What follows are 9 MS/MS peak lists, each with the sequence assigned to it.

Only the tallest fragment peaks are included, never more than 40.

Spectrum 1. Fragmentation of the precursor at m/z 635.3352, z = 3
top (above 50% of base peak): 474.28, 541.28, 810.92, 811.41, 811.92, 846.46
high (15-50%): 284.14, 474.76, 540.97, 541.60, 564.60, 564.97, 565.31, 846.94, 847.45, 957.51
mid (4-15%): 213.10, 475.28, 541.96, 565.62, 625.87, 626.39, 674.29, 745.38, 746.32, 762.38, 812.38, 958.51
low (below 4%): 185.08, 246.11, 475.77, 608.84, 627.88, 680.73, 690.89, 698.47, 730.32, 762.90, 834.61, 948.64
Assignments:
* 246.11 = y2 +VK
* 474.28 = y8(2+)
* 608.84 = y11(2+) +PGD
* 762.38 = y14(2+) +GSY
* 810.92 = y15(2+) +P
* 541.28 = y15(3+)
* 846.46 = y16(2+) +A
* 564.60 = y16(3+)
* 213.10 = b2 +VL
* 284.14 = b3 +A
* 957.51 = b10
* 185.08 = a2
* 958.51 = b10 13C
Peptide candidates:
1. VLAPGSYPGDPHQPIEVK - probable
Chemical formula: C87H134N22O26 | Bonds covered: 6 of 17 | Precursor neutral mass: 1902.984 Da

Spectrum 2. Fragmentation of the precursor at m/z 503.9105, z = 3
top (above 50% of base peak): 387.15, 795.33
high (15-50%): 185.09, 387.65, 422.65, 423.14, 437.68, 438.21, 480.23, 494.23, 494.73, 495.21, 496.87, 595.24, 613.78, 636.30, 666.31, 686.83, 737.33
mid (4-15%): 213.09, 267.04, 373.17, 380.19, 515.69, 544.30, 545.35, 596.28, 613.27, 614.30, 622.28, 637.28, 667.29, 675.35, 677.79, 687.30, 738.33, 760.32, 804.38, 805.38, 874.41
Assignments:
* 480.23 = y4
* 595.24 = y5 +D
* 666.31 = y6 +A
* 737.33 = y7 +A
* 874.41 = y8 +H
* 437.68 = y8(2+)
* 622.28 = y12(2+)
* 686.83 = y13(2+) +E
* 267.04 = b2 +HE
* 636.30 = b6
* 387.15 = b7(2+) +H
* 422.65 = b8(2+) +A
* 515.69 = b10(2+) +AD
* 613.27 = y12-H2O(2+)
* 677.79 = y13-H2O(2+)
* 596.28 = y5 13C
* 637.28 = b6 13C
* 667.29 = y6 13C
* 738.33 = y7 13C
Peptide candidates:
1. HEQAAVHAADAYAR - confident
Chemical formula: C64H96N22O21 | Bonds covered: 7 of 13 | Precursor neutral mass: 1508.710 Da

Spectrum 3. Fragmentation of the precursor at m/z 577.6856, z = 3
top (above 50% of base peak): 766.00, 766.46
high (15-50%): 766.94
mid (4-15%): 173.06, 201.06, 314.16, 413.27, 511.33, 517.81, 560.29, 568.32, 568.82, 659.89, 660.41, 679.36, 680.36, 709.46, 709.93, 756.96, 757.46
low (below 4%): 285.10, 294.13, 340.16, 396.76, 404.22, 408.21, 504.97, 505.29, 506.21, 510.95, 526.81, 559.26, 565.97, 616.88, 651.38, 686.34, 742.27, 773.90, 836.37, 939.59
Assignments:
* 294.13 = y2 +FK
* 408.21 = y3 +N
* 679.36 = y6 +TGI
* 340.16 = y6(2+)
* 396.76 = y7(2+) +I
* 659.89 = y12(2+)
* 709.46 = y13(2+) +V
* 766.46 = y14(2+) +L
* 201.06 = b2 +TV
* 314.16 = b3 +L
* 413.27 = b4 +V
* 939.59 = b9
* 526.81 = b10(2+) +I
* 560.29 = y5-H2O
* 756.96 = y14-H2O(2+)
* 517.81 = b10-H2O(2+)
* 568.32 = b11-H2O(2+)
* 173.06 = a2
Peptide candidates:
1. TVLVSKPITITGINFK - probable
Chemical formula: C81H139N19O22 | Bonds covered: 7 of 15 | Precursor neutral mass: 1730.035 Da

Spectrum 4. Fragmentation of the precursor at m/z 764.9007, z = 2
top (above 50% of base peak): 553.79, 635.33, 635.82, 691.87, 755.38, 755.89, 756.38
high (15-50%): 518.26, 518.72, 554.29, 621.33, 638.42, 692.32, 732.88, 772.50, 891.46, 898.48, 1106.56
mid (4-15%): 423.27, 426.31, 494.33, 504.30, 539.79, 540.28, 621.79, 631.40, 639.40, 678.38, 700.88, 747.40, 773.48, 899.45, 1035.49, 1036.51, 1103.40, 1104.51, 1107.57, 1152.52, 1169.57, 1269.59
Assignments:
* 423.27 = y3 +YLK
* 494.33 = y4 +A
* 631.40 = y5 +H
* 891.46 = y7 +ME
* 1103.40 = y9 +PD
* 426.31 = b4
* 638.42 = b6 +PD
* 898.48 = b8 +ME
* 1035.49 = b9 +H
* 518.26 = b9(2+)
* 1106.56 = b10 +A
* 553.79 = b10(2+)
* 1269.59 = b11 +Y
* 635.33 = b11(2+)
* 691.87 = b12(2+) +L
* 621.33 = b6-NH3
* 755.89 = precursor-H2O(2+)
* 639.40 = b6 13C
* 899.45 = b8 13C
* 1036.51 = b9 13C
* 1104.51 = y9 13C
* 1107.57 = b10 13C
Peptide candidates:
1. AVVRPDMEHAYLK - confident
Chemical formula: C68H109N19O19S | Bonds covered: 7 of 12 | Precursor neutral mass: 1527.787 Da

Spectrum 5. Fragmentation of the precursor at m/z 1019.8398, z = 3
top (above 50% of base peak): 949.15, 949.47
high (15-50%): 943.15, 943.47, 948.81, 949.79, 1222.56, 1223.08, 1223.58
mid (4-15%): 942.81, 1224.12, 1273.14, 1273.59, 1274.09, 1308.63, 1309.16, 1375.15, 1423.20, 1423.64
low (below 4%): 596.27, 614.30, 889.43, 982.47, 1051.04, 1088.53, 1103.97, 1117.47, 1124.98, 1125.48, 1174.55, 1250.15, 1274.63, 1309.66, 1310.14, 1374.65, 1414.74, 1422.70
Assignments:
* 1223.08 = y22(2+)
* 1374.65 = y25(2+) +MAT
* 949.15 = y26(3+) +P
* 614.30 = b7
* 982.47 = y9-NH3
* 596.27 = b7-H2O
* 943.15 = y26-H2O(3+) or y26-NH3(3+)
* 1273.59 = y23(2+) or b24(2+)
Peptide candidates:
1. GGVPMATPVFDGASEEEIRDMLELAGLPR - probable
Chemical formula: C132H213N35O44S2 | Bonds covered: 3 of 28 | Precursor neutral mass: 3056.498 Da

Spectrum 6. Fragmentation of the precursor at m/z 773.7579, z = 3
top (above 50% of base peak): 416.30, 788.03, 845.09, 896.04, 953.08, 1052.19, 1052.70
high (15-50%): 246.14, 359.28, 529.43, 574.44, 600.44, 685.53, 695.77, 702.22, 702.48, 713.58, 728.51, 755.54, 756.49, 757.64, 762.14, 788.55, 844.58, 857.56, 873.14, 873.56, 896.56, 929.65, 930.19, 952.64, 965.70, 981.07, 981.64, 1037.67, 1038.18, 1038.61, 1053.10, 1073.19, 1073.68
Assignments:
* 246.14 = y2 +AR
* 359.28 = y3 +L
* 416.30 = y4 +G
* 529.43 = y5 +L
* 600.44 = y6 +A
* 728.51 = y7 +Q
* 857.56 = y8 +E
* 1052.19 = y21(2+)
* 896.04 = b18(2+)
* 952.64 = b19(2+) +L
* 981.07 = b20(2+) +G
* 1037.67 = b21(2+) +L
* 1073.19 = b22(2+) +A
* 762.14 = y15-H2O(2+)
Peptide candidates:
1. SEPPLPSAAELSAIVEQALGLAR - probable
Chemical formula: C102H171N27O34 | Bonds covered: 9 of 22 | Precursor neutral mass: 2318.252 Da

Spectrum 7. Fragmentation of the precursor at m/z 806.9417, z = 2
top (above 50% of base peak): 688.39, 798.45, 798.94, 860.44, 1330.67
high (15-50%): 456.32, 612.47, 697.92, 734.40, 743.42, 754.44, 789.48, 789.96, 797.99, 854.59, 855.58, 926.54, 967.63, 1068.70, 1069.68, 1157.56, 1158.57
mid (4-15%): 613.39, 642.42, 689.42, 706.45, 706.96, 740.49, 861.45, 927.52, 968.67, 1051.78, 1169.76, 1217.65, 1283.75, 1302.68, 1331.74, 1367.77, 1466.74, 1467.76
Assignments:
* 456.32 = y4
* 612.47 = y5 +R
* 740.49 = y6 +Q
* 854.59 = y7 +N
* 967.63 = y8 +L
* 1068.70 = y9 +T
* 1169.76 = y10 +T
* 1283.75 = y11 +N
* 642.42 = y11(2+)
* 706.45 = y12(2+) +Q
* 1157.56 = b10
* 1367.77 = b12 +PI
* 1466.74 = b13 +V
* 1051.78 = y9-NH3
* 754.44 = y13-H2O(2+)
* 797.99 = precursor-H2O(2+)
* 613.39 = y5 13C
* 855.58 = y7 13C
* 968.67 = y8 13C
* 1069.68 = y9 13C
* 1158.57 = b10 13C
* 1467.76 = b13 13C
Peptide candidates:
1. SNQNTTLNQRPIVK - confident
Chemical formula: C67H117N23O23 | Bonds covered: 11 of 13 | Precursor neutral mass: 1611.869 Da

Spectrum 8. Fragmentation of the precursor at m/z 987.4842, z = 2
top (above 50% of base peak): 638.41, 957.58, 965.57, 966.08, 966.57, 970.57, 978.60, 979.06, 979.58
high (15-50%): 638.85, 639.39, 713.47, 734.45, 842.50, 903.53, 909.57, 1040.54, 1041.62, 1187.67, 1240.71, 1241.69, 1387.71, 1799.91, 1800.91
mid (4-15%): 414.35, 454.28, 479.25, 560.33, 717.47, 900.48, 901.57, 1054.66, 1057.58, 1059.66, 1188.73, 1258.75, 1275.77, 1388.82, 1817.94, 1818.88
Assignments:
* 734.45 = y6
* 1057.58 = y9 +HGE
* 1275.77 = y11 +AF
* 638.41 = y11(2+)
* 901.57 = y16(2+)
* 1054.66 = b10
* 1240.71 = b12 +GE
* 1799.91 = b17
* 717.47 = y6-NH3
* 903.53 = y8-NH3
* 1040.54 = y9-NH3
* 1187.67 = y10-NH3
* 1258.75 = y11-NH3
* 1387.71 = y12-NH3
* 454.28 = b5-NH3
* 900.48 = b9-NH3 or b17(2+)
* 978.60 = precursor-H2O(2+)
* 1188.73 = y10-NH3 13C
* 1241.69 = b12 13C
* 1388.82 = y12-NH3 13C
* 1800.91 = b17 13C
Peptide candidates:
1. TAANLVEAFHGESMANRR - probable
Chemical formula: C82H132N28O27S | Bonds covered: 6 of 17 | Precursor neutral mass: 1972.954 Da

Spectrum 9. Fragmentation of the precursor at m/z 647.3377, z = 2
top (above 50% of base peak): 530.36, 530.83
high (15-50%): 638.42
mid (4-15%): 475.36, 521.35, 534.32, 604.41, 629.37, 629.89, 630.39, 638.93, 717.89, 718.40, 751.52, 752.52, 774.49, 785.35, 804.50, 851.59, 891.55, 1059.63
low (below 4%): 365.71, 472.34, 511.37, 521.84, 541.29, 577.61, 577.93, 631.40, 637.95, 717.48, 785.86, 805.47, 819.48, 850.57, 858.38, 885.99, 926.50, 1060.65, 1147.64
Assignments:
* 475.36 = y4
* 604.41 = y5 +E
* 717.48 = y6 +L
* 804.50 = y7 +S
* 891.55 = y8 +S
* 1059.63 = y10 +PA
* 530.36 = y10(2+)
* 819.48 = b8
* 1147.64 = b11 +SLQ
* 472.34 = b5-H2O
* 638.42 = precursor-H2O(2+)
* 805.47 = y7 13C
* 1060.65 = y10 13C
Peptide candidates:
1. FSPASSLESLQK - confident
Chemical formula: C57H92N14O20 | Bonds covered: 7 of 11 | Precursor neutral mass: 1292.661 Da

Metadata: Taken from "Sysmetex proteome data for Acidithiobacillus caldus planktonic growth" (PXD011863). Derived from Acidithiobacillus caldus. Digestion of the proteins employed trypsin. Mass spectrometer used: LTQ Orbitrap Elite. Low-resolution MS/MS; allow 0.5 m/z on fragment masses.